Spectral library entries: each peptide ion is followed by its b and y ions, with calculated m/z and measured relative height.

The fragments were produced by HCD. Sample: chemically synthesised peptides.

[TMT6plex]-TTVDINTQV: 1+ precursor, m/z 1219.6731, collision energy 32
m/z=331.22, I=10.0 [b1]
m/z=432.27, I=18.0 [b2]
m/z=531.33, I=15.0 [b3]
m/z=646.36, I=100.0 [b4]
m/z=759.45, I=26.0 [b5]
m/z=873.49, I=25.0 [b6]
m/z=974.54, I=12.0 [b7]
m/z=1102.59, I=9.0 [b8]

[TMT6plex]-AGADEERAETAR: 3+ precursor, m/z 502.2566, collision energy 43
m/z=175.12, I=73.0 [y1]
m/z=246.16, I=12.0 [y2]
m/z=301.21, I=12.0 [b1]
m/z=347.20, I=36.0 [y3]
m/z=352.20, I=25.0 [y6^2]
m/z=358.23, I=18.0 [b2]
m/z=416.72, I=57.0 [y7^2]
m/z=429.27, I=29.0 [b3]
m/z=476.25, I=24.0 [y4]
m/z=479.74, I=13.0 [b7^2]
m/z=481.24, I=59.0 [y8^2]
m/z=515.26, I=4.0 [b8^2]
m/z=538.75, I=3.0 [y9^2]
m/z=544.29, I=100.0 [b4]
m/z=547.28, I=52.0 [y5]
m/z=574.27, I=3.0 [y10^2]
m/z=579.78, I=27.0 [b9^2]
m/z=602.78, I=10.0 [y11^2]
m/z=630.31, I=17.0 [b10^2]
m/z=665.83, I=15.0 [b11^2]
m/z=673.34, I=35.0 [b5]
m/z=802.38, I=8.0 [b6]

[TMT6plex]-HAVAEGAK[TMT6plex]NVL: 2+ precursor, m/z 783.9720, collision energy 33
m/z=231.17, I=11.0 [y2]
m/z=367.23, I=100.0 [b1]
m/z=438.27, I=92.0 [b2]
m/z=537.33, I=71.0 [b3]
m/z=608.37, I=33.0 [b4]
m/z=611.87, I=41.0 [b8^2]
m/z=668.89, I=65.0 [b9^2]
m/z=702.47, I=15.0 [y4]
m/z=718.42, I=90.0 [b10^2]
m/z=737.41, I=37.0 [b5]
m/z=773.51, I=14.0 [y5]
m/z=830.53, I=53.0 [y6]
m/z=865.47, I=15.0 [b7]
m/z=959.57, I=29.0 [y7]
m/z=1030.61, I=66.0 [y8]
m/z=1129.68, I=42.0 [y9]
m/z=1200.71, I=68.0 [y10]

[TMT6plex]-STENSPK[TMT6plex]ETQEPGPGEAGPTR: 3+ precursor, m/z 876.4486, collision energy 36
m/z=175.12, I=11.0 [y1]
m/z=317.20, I=11.0 [b1]
m/z=373.22, I=3.0 [y3]
m/z=392.70, I=1.0 [y8^2]
m/z=418.25, I=5.0 [b2]
m/z=421.21, I=1.0 [y9^2]
m/z=430.24, I=9.0 [y4]
m/z=469.74, I=6.0 [y10^2]
m/z=501.28, I=29.0 [y5]
m/z=547.29, I=13.0 [b3]
m/z=601.84, I=11.0 [b7^2]
m/z=630.32, I=2.0 [y6]
m/z=661.34, I=13.0 [b4]
m/z=666.36, I=23.0 [b8^2]
m/z=687.34, I=2.0 [y7]
m/z=716.89, I=13.0 [b9^2]
m/z=748.37, I=17.0 [b5]
m/z=780.92, I=28.0 [b10^2]
m/z=784.39, I=10.0 [y8]
m/z=841.42, I=14.0 [y9]
m/z=845.42, I=76.0 [b6]
m/z=893.96, I=7.0 [b12^2]
m/z=922.48, I=15.0 [b13^2]
m/z=938.47, I=100.0 [y10]
m/z=940.49, I=27.0 [y16^2]
m/z=984.01, I=8.0 [y17^2]
m/z=999.51, I=2.0 [b15^2]
m/z=1041.03, I=10.0 [y18^2]
m/z=1064.03, I=17.0 [b16^2]
m/z=1067.51, I=12.0 [y11]
m/z=1099.55, I=9.0 [b17^2]
m/z=1105.55, I=5.0 [y19^2]
m/z=1128.06, I=5.0 [b18^2]
m/z=1156.07, I=7.0 [y20^2]
m/z=1176.59, I=1.0 [b19^2]
m/z=1195.57, I=7.0 [y12]
m/z=1227.11, I=19.0 [b20^2]
m/z=1296.62, I=16.0 [y13]
m/z=1331.72, I=2.0 [b8]
m/z=1425.66, I=6.0 [y14]
m/z=1689.87, I=4.0 [b11]

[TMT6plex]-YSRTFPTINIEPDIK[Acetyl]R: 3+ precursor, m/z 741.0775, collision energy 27
m/z=175.12, I=39.0 [y1]
m/z=318.69, I=4.0 [b3^2]
m/z=335.70, I=10.0 [y5^2]
m/z=345.22, I=4.0 [y2]
m/z=369.21, I=7.0 [b4^2]
m/z=393.23, I=2.0 [b1]
m/z=442.75, I=9.0 [b5^2]
m/z=458.31, I=95.0 [y3]
m/z=491.27, I=4.0 [b6^2]
m/z=541.80, I=9.0 [b7^2]
m/z=598.34, I=17.0 [b8^2]
m/z=655.36, I=43.0 [b9^2]
m/z=669.37, I=6.0 [y11^2]
m/z=670.39, I=77.0 [y5]
m/z=711.90, I=38.0 [b10^2]
m/z=776.42, I=100.0 [b11^2]
m/z=799.43, I=26.0 [y6]
m/z=882.46, I=80.0 [b13^2]
m/z=912.51, I=9.0 [y7]
m/z=939.00, I=9.0 [b14^2]
m/z=1024.06, I=14.0 [b15^2]
m/z=1026.56, I=15.0 [y8]

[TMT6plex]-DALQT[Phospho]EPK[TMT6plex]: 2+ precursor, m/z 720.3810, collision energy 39
m/z=345.20, I=40.0 [b1]
m/z=376.28, I=28.0 [y1]
m/z=416.23, I=39.0 [b2]
m/z=473.33, I=100.0 [y2]
m/z=529.32, I=41.0 [b3]
m/z=602.37, I=21.0 [y3]
m/z=657.38, I=31.0 [b4]

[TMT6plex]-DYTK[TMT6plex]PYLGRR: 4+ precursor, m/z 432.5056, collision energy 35
m/z=175.12, I=30.0 [y1]
m/z=194.62, I=2.0 [y3^2]
m/z=251.17, I=5.0 [y4^2]
m/z=332.70, I=2.0 [y5^2]
m/z=345.20, I=19.0 [b1]
m/z=373.57, I=2.0 [y7^3]
m/z=381.22, I=29.0 [y6^2]
m/z=388.24, I=13.0 [y3]
m/z=407.25, I=1.0 [y8^3]
m/z=461.61, I=23.0 [y9^3]
m/z=483.79, I=100.0 [b4^2]
m/z=501.33, I=9.0 [y4]
m/z=508.26, I=16.0 [b2]
m/z=518.30, I=11.0 [b9^3]
m/z=532.31, I=2.0 [b5^2]
m/z=559.85, I=2.0 [y7^2]
m/z=609.31, I=5.0 [b3]
m/z=610.38, I=1.0 [y8^2]
m/z=613.84, I=15.0 [b6^2]
m/z=664.39, I=4.0 [y5]
m/z=670.39, I=2.0 [b7^2]
m/z=691.91, I=1.0 [y9^2]
m/z=698.90, I=2.0 [b8^2]
m/z=761.44, I=8.0 [y6]